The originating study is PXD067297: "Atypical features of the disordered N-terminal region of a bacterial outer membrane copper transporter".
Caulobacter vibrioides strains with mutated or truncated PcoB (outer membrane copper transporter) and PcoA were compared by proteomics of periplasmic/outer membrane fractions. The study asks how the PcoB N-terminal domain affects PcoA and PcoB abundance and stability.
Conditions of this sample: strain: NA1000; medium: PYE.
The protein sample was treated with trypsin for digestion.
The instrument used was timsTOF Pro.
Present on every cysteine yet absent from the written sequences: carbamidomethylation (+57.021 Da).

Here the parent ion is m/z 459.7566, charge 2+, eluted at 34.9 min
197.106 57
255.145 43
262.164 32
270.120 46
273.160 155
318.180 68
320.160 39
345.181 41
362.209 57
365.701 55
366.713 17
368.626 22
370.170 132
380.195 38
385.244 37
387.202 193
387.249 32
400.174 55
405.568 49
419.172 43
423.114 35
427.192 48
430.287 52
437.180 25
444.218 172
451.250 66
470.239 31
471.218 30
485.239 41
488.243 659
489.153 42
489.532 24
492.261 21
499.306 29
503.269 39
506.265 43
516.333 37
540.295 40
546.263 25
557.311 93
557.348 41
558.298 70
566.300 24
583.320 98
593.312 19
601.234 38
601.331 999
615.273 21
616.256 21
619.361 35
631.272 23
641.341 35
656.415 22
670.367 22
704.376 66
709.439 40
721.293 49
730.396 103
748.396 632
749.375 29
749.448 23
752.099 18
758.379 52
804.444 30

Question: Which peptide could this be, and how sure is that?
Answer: GLFLTPDR
Match confidence: 0.98
Next best: n/a

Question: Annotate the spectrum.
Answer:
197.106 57 ?
255.145 43 ?
262.164 32 ?
270.120 46 ?
273.160 155 ?
318.180 68 b3
320.160 39 ?
345.181 41 ?
362.209 57 int FLT
365.701 55 y6-H2O++
366.713 17 ?
368.626 22 ?
370.170 132 y3-NH3
380.195 38 ?
385.244 37 ?
387.202 193 y3
387.249 32 ?
400.174 55 ?
405.568 49 ?
419.172 43 ?
423.114 35 ?
427.192 48 ?
430.287 52 ?
437.180 25 ?
444.218 172 ?
451.250 66 parent-NH3++
470.239 31 y4-H2O
471.218 30 y4-NH3
485.239 41 ?
488.243 659 y4
489.153 42 ?
489.532 24 ?
492.261 21 ?
499.306 29 ?
503.269 39 ?
506.265 43 ?
516.333 37 ?
540.295 40 ?
546.263 25 ?
557.311 93 ?
557.348 41 ?
558.298 70 ?
566.300 24 ?
583.320 98 y5-H2O
593.312 19 ?
601.234 38 ?
601.331 999 y5
615.273 21 ?
616.256 21 ?
619.361 35 ?
631.272 23 ?
641.341 35 ?
656.415 22 ?
670.367 22 ?
704.376 66 ?
709.439 40 ?
721.293 49 ?
730.396 103 y6-H2O
748.396 632 y6
749.375 29 ?
749.448 23 ?
752.099 18 ?
758.379 52 ?
804.444 30 ?

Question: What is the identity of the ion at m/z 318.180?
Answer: Ion: b3. m/z: 318.180. Corresponds to the first 3 residues (GLF), charge 1+.

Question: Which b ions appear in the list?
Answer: b3.